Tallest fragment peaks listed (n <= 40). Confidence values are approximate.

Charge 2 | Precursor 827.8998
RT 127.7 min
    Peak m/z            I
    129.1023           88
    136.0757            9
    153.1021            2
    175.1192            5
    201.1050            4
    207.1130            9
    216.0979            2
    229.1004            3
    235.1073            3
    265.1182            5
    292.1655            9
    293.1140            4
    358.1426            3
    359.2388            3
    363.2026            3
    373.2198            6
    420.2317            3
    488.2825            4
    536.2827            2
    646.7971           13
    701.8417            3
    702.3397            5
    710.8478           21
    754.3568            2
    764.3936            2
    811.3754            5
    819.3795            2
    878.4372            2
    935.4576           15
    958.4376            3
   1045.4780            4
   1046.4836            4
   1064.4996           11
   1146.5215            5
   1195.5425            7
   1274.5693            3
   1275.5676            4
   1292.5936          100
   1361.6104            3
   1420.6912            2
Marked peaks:
  1292.5936 y11
  710.8478 y12^2
  935.4576 y8
  646.7971 y11^2
  1064.4996 y9
  292.1655 internal-YK
  207.1130 a2
  136.0757 imm(Y)
  1195.5425 y10
  702.3397 y12-H2O^2 13C
  175.1192 y1
  488.2825 y4
  1046.4836 y9-H2O
  201.1050 internal-PM-CO
  1275.5676 y11-NH3
  235.1073 b2
  359.2388 y3
  701.8417 y12-H2O^2
  229.1004 internal-PM
  363.2026 b3
  358.1426 internal-PME
  764.3936 y6
  1420.6912 y12
  819.3795 precursor-NH3^2
  878.4372 y7
Possible identities: {"AYKPMEGNFEEIAR": 0.99}
PTMs: none | Calculated monoisotopic mass: 1653.7821 Da | Precursor error: +1.8 ppm | Share of listed intensity explained: 64% | Bond coverage: 10 of 13 | Source protein: DNA damage-binding protein 1 (DDB1, Q16531) | Position in protein: 934-947 | Protein's organism: Homo sapiens
Probably mixed in: YESQTSFGSMYPTR/2 at m/z 827.37, with b2 293.1140, y3 373.2198, y4 536.2827, y6 754.3568, y7 811.3754, y9 1045.4780, y10 1146.5215, y12 1361.6104

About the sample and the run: This one is from Homo sapiens. Sample conditions: material: peripheral blood mononuclear cell nuclear extract; treatment: none (nuclear proteome); extract: nuclear extract, FASP digest; method: label-free, SAX fractionation; fraction: SAX pH 8. For these spectra the fragmentation method was HCD.